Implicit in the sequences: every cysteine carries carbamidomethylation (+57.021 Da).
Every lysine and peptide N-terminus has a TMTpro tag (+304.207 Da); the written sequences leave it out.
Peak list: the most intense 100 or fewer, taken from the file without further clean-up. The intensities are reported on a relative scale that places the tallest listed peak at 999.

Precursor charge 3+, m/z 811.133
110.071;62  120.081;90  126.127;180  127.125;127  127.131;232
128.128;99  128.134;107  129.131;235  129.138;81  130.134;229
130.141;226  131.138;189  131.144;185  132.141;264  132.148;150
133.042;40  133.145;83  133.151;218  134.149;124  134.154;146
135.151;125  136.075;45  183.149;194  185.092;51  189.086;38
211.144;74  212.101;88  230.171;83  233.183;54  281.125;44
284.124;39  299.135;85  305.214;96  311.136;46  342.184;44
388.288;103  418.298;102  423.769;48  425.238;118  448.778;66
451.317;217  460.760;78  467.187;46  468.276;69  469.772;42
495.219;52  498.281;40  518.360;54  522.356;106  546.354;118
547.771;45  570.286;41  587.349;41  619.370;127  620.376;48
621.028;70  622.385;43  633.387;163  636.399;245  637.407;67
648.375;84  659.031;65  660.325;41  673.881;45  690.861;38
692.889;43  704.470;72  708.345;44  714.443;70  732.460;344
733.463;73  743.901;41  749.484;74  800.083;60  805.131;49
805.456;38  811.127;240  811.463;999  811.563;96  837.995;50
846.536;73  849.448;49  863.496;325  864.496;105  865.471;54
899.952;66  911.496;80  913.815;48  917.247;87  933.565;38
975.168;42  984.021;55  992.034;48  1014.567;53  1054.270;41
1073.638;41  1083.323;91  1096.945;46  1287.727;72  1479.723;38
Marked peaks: reporter ion (126.127) | reporter ion (127.125) | reporter ion (127.131) | reporter ion (128.128) | reporter ion (128.134) | reporter ion (129.131) | reporter ion (129.138) | reporter ion (130.134) | reporter ion (130.141) | reporter ion (131.138) | reporter ion (131.144) | reporter ion (132.141) | reporter ion (132.148) | reporter ion (133.145) | reporter ion (133.151) | reporter ion (134.149) | reporter ion (134.154) | reporter ion (135.151) | int(PNS-H2O) (281.125) | int(PNS) (299.135) | intact tag (305.214) | int(MPL) (342.184) | b1 (418.298) | y5++ (423.769) | int(PLVD) (425.238) | y1 (451.317) | a2 (518.360) | y2 (522.356) | b2 (546.354) | y3-NH3 (619.370) | y3-NH3 isotope (620.376) | b3 (633.387) | y3 (636.399) | y3 isotope (637.407) | b4-H2O (714.443) | b4 (732.460) | b4 isotope (733.463) | y4 (749.484) | precursor-H2O+++ (805.131) | precursor-NH3+++ (805.456) | precursor+++ (811.127) | y5 (846.536) | b5 (863.496) | b5 isotope (864.496) | y6 (933.565) | b7 (1073.638) | b9 (1287.727)
Top candidate: LQSVMPLVDPNSPINAK
Assignment confidence: high, 99%
Modified residues: only the fixed ones; Molecular formula: C96[13C]14H185N23[15N]4O31S; Theoretical neutral mass: 2430.3802 Da; Intensity explained: 60%; Backbone bonds with an ion: 13 of 16; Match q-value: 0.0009; Precursor neutral mass: 2430.377 Da; Residues the ladder does not order: P6-L7, V8-D9, P10-N11

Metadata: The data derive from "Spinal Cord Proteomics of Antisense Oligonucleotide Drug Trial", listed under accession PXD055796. Sample species: Homo sapiens. The sample: run type: fraction series; material: spinal cord tissue; extract: high-pH reversed-phase peptide fraction; fraction: 25. Cleaved with trypsin. These are HCD spectra acquired on Orbitrap Astral.